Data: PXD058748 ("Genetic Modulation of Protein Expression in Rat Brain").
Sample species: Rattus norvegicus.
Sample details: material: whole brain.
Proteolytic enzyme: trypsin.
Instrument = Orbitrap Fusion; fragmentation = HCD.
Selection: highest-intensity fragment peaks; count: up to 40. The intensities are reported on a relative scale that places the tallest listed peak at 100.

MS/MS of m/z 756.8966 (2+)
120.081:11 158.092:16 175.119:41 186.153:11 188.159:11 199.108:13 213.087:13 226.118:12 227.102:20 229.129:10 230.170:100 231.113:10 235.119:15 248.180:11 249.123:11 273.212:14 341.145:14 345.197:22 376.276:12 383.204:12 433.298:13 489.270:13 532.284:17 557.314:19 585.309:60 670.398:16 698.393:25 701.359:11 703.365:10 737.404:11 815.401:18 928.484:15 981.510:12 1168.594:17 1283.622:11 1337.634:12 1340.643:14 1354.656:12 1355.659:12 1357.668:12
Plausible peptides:
  [TMT6plex]-DPLAADETAPQR, 0.90
PTMs: a TMT 6/10/11-plex tag on the N-terminus
Formula: C61[13C]4H106N17[15N]O23
Calculated mass: 1511.7783 Da
Intensity explained: 31%
Backbone bonds with an ion: 3 of 11
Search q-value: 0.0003
Taxon: Rattus norvegicus
Observed mass: 1511.779 Da
Labelled peaks:
y1-NH3 158.092
y1 175.119
cleaved tag 230.170
b1 345.197
y3-NH3 383.204
y6 701.359
y11 1168.594